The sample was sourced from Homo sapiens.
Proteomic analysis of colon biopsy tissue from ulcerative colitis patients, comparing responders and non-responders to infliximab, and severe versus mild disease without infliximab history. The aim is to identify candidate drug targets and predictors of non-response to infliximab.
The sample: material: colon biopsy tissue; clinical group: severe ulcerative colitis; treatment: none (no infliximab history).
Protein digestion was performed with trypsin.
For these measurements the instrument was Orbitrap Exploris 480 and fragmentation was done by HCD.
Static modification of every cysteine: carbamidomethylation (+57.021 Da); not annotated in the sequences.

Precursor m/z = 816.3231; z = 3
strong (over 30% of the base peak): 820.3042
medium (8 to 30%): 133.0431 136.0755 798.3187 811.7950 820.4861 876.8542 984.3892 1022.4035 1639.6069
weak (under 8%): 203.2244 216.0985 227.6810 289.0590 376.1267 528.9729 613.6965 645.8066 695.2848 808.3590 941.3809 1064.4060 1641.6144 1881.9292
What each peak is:
- 820.3042: y13²⁺
- 136.0755: imm(Y)
- 876.8542: y14²⁺
- 811.7950: y13-NH3²⁺
- 1639.6069: y13
- 133.0431: imm(C(cam))
- 984.3892: y16²⁺
- 798.3187: y6
- 1022.4035: y8
- 1064.4060: y17²⁺
- 695.2848: b6
- 376.1267: internal-CSQ
- 808.3590: b7
- 216.0985: internal-SQ
Candidates:
1) VGYCSQIPNCDMSHGQDCYR	90%
Modifications: only the fixed ones; Formula: C98H147N31O35S4; Calculated mass: 2445.9559 Da; Explained intensity: 82%; Bonds covered: 6 of 19; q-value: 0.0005; Observed mass: 2445.947 Da; Residues the ladder does not order: V1-Y3, S5-Q6, P8-M12, S13-H14, G15-R20